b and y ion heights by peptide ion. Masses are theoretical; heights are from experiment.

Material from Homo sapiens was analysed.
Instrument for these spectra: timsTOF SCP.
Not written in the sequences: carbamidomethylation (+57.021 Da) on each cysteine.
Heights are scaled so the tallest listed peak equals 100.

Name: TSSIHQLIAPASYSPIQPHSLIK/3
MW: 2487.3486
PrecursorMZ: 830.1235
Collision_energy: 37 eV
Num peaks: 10
516.814 100 y9^2
560.311 89 b11^2
560.330 30 y10^2
597.372 45 y5
694.425 31 y6
720.896 85 y13^2
767.405 41 b7
951.526 18 b9
1032.620 32 y9
1206.648 55 b12

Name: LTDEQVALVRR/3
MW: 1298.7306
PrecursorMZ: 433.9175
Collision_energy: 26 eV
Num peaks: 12
331.220 36 y2
421.272 33 y7^2
430.288 27 y3
485.793 100 y8^2
543.307 63 y9^2
543.373 40 y4
593.831 84 y10^2
614.410 17 y5
686.336 30 b6
713.478 33 y6
757.373 25 b7
841.537 33 y7

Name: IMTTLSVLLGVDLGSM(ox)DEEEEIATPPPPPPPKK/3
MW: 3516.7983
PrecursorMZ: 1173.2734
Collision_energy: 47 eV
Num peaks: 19
245.132 57 b2
429.266 81 y8^2
477.792 63 y9^2
560.311 30 b5
566.366 26 y5
647.343 55 b6
746.412 99 b7
859.496 52 b8
954.577 50 y9
972.580 46 b9
1053.009 100 y19^2
1081.520 69 y20^2
1128.670 43 b11
1195.575 11 y22^2
1243.697 25 b12
1273.620 64 y24^2
1330.162 31 y25^2
1368.789 33 y13
1386.704 39 y26^2

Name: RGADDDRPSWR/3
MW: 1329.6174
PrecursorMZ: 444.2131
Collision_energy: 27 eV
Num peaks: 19
273.145 16 y4^2
285.167 12 b3
351.196 35 y5^2
361.198 28 y2
393.678 32 b7^2
400.194 50 b4
408.709 78 y6^2
442.204 12 b8^2
448.230 16 y3
466.223 14 y7^2
485.720 18 b9^2
515.221 100 b5
523.736 14 y8^2
545.283 91 y4
559.255 11 y9^2
578.760 18 b10^2
587.765 46 y10^2
630.248 54 b6
970.434 6 b9

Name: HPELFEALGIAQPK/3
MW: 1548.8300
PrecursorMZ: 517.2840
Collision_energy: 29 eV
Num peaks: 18
235.119 18 b2
244.166 45 y2
307.187 25 y6^2
363.729 55 y7^2
364.162 23 b3
372.224 32 y3
377.182 31 b6^2
443.261 30 y4
477.246 76 b4
556.345 56 y5
613.367 100 y6
624.314 46 b5
726.451 25 y7
753.357 59 b6
797.488 15 y8
824.394 32 b7
926.531 20 y9
994.499 29 b9

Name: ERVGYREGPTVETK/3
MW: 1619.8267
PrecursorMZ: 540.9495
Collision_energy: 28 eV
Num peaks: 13
248.160 51 y2
381.206 65 b6^2
385.219 53 b3
474.238 63 b8^2
476.271 33 y4
522.765 51 b9^2
573.289 48 b10^2
618.815 47 y11^2
622.823 56 b11^2
674.372 34 y6
687.344 100 b12^2
731.393 42 y7
737.868 37 b13^2

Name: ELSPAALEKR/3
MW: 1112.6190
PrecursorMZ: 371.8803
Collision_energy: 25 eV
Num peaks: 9
303.214 53 y2
392.737 63 y7^2
432.257 39 y3
436.253 60 y8^2
545.341 45 y4
616.378 65 y5
687.415 100 y6
784.468 36 y7
871.500 46 y8

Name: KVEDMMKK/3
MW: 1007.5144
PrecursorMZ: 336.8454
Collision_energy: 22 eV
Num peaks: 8
275.208 69 y2
357.213 94 b3
406.248 87 y3
440.717 100 y7^2
537.289 93 y4
603.281 64 b5
652.316 90 y5
781.358 39 y6

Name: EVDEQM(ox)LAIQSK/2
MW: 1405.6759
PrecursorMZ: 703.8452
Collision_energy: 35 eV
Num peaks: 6
362.203 86 y3
475.287 65 y4
546.325 100 y5
806.444 92 y7
934.503 92 y8
1173.546 12 b10

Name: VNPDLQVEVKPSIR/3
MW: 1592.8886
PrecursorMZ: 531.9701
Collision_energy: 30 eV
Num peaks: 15
375.235 27 y3
414.751 55 y7^2
426.198 31 b4
464.285 50 y8^2
472.288 100 y4
528.314 39 y9^2
584.856 46 y10^2
600.383 42 y5
642.370 44 y11^2
690.896 73 y12^2
699.451 42 y6
747.917 41 y13^2
828.494 89 y7
927.562 16 y8
1055.621 26 y9

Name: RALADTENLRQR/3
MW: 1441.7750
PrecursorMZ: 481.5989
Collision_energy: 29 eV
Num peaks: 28
264.150 22 b5^2
286.685 12 y4^2
303.178 32 y2
314.674 10 b6^2
341.230 10 b3
343.706 47 y5^2
379.196 15 b7^2
408.228 13 y6^2
412.267 9 b4
436.217 13 b8^2
458.752 80 y7^2
459.279 8 y3
516.265 12 y8^2
527.294 100 b5
551.784 27 y9^2
570.810 25 b10^2
572.363 19 y4
608.326 22 y10^2
628.341 26 b6
634.839 22 b11^2
643.844 15 y11^2
686.406 13 y5
757.384 31 b7
815.448 7 y6
871.427 6 b8
916.496 6 y7
984.511 6 b9
1102.560 7 y9

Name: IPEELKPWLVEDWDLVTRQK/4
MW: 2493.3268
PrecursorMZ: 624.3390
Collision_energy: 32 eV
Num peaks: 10
431.272 48 y3
469.229 59 b4
532.320 53 y4
582.313 33 b5
631.389 50 y5
744.473 59 y6
751.404 60 y12^2
875.938 100 b14^2
892.970 72 y14^2
1106.625 7 b9